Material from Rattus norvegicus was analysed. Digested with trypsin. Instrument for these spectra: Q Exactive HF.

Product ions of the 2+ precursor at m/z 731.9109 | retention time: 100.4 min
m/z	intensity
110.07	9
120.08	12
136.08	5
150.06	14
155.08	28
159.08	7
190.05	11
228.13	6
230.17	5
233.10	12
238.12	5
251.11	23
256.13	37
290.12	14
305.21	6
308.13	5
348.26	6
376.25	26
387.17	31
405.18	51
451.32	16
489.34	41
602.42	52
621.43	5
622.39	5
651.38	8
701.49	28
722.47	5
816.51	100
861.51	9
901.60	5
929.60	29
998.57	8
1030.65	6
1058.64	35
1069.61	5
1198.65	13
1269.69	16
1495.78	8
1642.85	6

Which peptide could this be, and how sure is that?
[TMTpro]-AILVDLEPGTM 99%

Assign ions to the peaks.
y1 at 150.06, PG internal at 155.08, GT internal at 159.08, y2-18 at 233.10, PGT-18 internal at 238.12, y2 at 251.11, PGT internal at 256.13, y3-18 at 290.12, cleaved tag at 305.21, y3 at 308.13, a1 at 348.26, b1 at 376.25, y4-18 at 387.17, y4 at 405.18, b2 at 489.34, b3 at 602.42, b4 at 701.49, b5 at 816.51, a6 at 901.60, b6 at 929.60, a7 at 1030.65, b7 at 1058.64

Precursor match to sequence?
-0.1 ppm, based on a calculated m/z of 731.9110.

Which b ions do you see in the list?
b1, b2, b3, b4, b5, b6 and b7.